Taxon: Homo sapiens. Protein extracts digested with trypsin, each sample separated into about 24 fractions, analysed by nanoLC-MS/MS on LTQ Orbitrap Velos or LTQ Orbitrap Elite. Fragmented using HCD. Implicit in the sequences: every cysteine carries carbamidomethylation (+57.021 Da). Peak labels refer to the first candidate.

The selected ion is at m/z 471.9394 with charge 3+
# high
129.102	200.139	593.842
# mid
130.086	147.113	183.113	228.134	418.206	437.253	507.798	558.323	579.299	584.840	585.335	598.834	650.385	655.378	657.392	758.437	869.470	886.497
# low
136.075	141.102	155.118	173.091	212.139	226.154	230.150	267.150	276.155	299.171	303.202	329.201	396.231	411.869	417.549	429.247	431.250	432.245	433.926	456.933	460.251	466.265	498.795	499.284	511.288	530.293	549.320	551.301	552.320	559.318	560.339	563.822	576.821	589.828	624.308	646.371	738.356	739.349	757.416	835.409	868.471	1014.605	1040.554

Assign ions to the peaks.
ion	m/z
y1 +K	147.113
y3 +GV	303.202
y4 +E	432.245
y5 +K	560.339
y6 +P	657.392
y6^2+	329.201
y7 +T	758.437
y8 +Q	886.497
y9^2+ +K	507.798
y10^2+ +T	558.323
y11^2+ +A	593.842
y11^3+	396.231
y12^2+ +L	650.385
y12^3+	433.926
b2 +NL	228.134
b3 +A	299.171
b7	757.416
y1-H2O	129.102
y1-NH3	130.086
y8-NH3	869.470
y9-H2O^2+	498.795
y9-NH3^2+	499.284
y10-H2O^2+	549.320
y11-H2O^2+	584.840
b5-NH3	511.288
a2	200.139
parent-NH3^3+	466.265
AT internal	173.091
TK-H2O internal	212.139
PK internal	226.154
TK internal	230.150
ATKQ internal	429.247

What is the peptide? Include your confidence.
NLATKQTPKEGVK - secure, 99%